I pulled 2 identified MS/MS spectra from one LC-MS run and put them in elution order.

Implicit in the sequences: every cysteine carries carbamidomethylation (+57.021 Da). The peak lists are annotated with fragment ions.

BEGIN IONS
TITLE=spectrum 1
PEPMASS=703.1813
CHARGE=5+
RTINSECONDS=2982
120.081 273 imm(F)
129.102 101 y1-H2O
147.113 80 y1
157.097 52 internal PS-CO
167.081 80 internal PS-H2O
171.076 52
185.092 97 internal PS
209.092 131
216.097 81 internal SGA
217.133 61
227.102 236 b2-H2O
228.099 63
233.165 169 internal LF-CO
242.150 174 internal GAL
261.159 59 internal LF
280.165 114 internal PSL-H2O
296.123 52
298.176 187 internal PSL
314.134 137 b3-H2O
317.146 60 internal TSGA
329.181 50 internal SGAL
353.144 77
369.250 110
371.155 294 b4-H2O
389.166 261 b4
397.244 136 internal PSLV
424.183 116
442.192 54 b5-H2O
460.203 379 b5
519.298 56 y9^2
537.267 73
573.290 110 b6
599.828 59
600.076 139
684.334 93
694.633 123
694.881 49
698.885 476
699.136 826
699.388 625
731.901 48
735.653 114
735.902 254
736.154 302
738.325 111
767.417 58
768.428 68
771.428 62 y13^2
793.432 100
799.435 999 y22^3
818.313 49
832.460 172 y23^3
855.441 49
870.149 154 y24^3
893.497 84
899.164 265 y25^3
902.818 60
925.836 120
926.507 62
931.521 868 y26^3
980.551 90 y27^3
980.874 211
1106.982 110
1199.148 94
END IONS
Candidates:
* [+42.0106]-TTSGALFPSLVPGSRGASNKYLVEFRAGKMSLK [0.90]

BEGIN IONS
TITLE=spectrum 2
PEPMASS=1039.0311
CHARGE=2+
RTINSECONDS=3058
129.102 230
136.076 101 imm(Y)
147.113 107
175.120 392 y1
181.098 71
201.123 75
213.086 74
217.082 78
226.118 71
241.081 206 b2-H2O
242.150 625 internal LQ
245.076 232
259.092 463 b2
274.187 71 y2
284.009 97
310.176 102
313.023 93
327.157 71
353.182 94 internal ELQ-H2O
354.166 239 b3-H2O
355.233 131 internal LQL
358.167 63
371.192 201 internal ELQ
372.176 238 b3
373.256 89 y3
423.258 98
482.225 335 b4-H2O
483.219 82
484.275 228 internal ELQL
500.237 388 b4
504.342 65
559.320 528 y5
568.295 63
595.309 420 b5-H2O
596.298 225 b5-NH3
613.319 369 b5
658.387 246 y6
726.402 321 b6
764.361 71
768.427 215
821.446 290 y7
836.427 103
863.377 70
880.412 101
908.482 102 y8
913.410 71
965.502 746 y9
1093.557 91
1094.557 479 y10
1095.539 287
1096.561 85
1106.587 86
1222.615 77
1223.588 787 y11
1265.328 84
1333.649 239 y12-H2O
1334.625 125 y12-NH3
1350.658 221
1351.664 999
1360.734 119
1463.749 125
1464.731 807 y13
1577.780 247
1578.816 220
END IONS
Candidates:
* EELQLLQEQ[+0.9840]GSYVGEVVR [0.99]

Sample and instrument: The sample under study is from Homo sapiens. The peptides come from proteins digested with trypsin. MS2 fragmentation method: HCD.